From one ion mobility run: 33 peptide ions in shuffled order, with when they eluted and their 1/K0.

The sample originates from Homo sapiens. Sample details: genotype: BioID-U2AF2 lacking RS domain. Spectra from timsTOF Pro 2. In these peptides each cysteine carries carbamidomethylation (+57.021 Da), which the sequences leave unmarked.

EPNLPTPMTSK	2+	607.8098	53.2	0.932
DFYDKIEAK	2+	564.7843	47.1	0.930
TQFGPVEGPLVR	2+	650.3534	64.2	0.948
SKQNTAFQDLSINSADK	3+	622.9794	52.0	0.858
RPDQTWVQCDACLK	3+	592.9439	49.9	0.829
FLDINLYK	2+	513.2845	73.4	0.885
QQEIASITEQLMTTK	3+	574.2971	77.4	0.882
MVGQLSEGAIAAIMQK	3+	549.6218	81.4	0.880
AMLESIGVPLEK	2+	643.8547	72.7	0.988
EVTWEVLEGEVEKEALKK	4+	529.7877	80.2	0.817
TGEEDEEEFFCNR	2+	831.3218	57.3	1.056
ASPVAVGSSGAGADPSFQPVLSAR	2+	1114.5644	70.7	1.241
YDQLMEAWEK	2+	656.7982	65.0	0.958
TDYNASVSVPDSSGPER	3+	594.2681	50.2	0.870
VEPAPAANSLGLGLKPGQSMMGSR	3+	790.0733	68.3	0.978
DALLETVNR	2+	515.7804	49.0	0.892
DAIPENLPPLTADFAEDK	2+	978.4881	86.1	1.175
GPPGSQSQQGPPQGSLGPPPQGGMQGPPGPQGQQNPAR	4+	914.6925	56.8	0.914
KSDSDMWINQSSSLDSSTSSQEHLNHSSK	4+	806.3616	48.4	1.011
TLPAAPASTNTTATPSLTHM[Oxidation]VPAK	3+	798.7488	55.6	1.047
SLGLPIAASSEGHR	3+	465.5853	53.9	0.854
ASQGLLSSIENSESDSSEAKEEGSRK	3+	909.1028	52.6	1.120
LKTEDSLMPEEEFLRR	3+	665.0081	64.3	0.925
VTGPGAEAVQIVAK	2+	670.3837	58.0	1.031
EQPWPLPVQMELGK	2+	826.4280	87.3	1.049
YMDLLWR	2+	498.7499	75.7	0.835
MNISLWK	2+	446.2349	65.5	0.796
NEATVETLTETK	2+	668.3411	45.7	0.979
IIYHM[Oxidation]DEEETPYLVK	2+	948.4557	56.8	1.171
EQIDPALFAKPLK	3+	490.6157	65.9	0.844
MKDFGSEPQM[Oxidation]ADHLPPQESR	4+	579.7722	43.2	0.892
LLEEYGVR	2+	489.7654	51.3	0.859
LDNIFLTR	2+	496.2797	65.0	0.852